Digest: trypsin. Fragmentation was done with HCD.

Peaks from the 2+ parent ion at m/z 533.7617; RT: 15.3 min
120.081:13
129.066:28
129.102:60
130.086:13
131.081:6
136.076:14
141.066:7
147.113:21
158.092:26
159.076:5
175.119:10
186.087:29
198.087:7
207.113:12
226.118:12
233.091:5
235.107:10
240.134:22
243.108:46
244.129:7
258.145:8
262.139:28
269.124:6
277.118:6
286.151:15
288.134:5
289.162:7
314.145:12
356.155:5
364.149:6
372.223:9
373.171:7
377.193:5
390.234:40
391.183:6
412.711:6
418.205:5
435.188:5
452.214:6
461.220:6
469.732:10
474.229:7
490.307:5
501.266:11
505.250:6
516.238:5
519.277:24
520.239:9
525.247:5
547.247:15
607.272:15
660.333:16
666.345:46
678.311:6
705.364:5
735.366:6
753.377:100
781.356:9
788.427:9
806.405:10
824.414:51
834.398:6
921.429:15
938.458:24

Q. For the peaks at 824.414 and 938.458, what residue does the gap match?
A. Observed 114.044, residue mass 114.043, matched to asparagine (N).

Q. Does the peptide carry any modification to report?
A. No, none to report.

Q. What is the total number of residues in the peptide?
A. It contains 10 residues.

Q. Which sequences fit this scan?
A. GANASFEKDK [firm]

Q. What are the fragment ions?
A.
- 753.377: y6
- 129.102: y1-H2O
- 824.414: y7
- 666.345: y5
- 243.108: b3
- 390.234: y3
- 186.087: int. AN
- 129.066: b2
- 262.139: y2
- 158.092: int. AN-CO
- 519.277: y4
- 938.458: y8
- 240.134: int. EK-H2O
- 147.113: y1
- 921.429: y8-NH3
- 286.151: a4
- 130.086: y1-NH3
- 120.081: immonium F
- 207.113: int. SF-CO
- 314.145: b4
- 501.266: y4-H2O
- 806.405: y7-H2O
- 235.107: int. SF
- 469.732: y8^2+
- 520.239: int. FEKD
- 372.223: y3-H2O
- 258.145: int. EK
- 244.129: y2-H2O
- 141.066: int. AS-H2O
- 373.171: int. EKD
- 364.149: int. SFE
- 277.118: int. FE
- 735.366: y6-H2O
- 505.250: y9^2+
- 412.711: y7^2+
- 131.081: int. AS-CO
- 461.220: y8-NH3^2+
- 525.247: precursor-NH3^2+
- 159.076: int. AS
- 435.188: int. ASFE
- 377.193: y6^2+

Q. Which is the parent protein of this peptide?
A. Ankyrin repeat, SAM and basic leucine zipper domain-containing protein 1 (ASZ1, Q8WWH4), residues 102 to 111.